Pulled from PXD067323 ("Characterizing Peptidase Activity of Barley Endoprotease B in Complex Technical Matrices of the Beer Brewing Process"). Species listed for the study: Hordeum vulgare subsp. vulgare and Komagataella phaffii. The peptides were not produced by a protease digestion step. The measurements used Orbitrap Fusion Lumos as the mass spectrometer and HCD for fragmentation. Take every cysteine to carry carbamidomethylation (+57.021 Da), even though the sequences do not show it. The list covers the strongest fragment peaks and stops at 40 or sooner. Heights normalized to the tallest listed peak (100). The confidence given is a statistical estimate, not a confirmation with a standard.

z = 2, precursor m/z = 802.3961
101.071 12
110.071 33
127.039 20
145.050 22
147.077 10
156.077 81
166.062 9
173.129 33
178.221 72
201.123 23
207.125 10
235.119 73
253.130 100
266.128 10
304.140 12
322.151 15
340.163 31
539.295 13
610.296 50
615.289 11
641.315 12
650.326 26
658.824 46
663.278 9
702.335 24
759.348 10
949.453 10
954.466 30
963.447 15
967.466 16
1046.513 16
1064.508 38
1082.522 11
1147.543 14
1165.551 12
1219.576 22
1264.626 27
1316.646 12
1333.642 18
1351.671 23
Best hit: TVSPHQGQQTTVSPH
Posterior probability: 0.99
Next best: none
Modified residues: none
Molecular formula: C67H106N22O24
Calculated mass: 1602.7750 Da
Matched intensity: 77%
Bond coverage: 11 of 14
Observed mass: 1602.778 Da
Labelled peaks:
253.130,y2
156.077,y1
235.119,y2-H2O
610.296,y11++
658.824,y12++
1064.508,b10
173.129,a2
110.071,imm H
340.163,y3
954.466,y9
1264.626,b12
650.326,b6
702.335,y13++
201.123,b2
1351.671,b13
1219.576,y11
1333.642,b13-H2O
1046.513,b10-H2O
963.447,b9
322.151,y3-H2O
1147.543,b11-H2O
641.315,y6
101.071,imm Q
1165.551,b11
1316.646,y12
1082.522,y10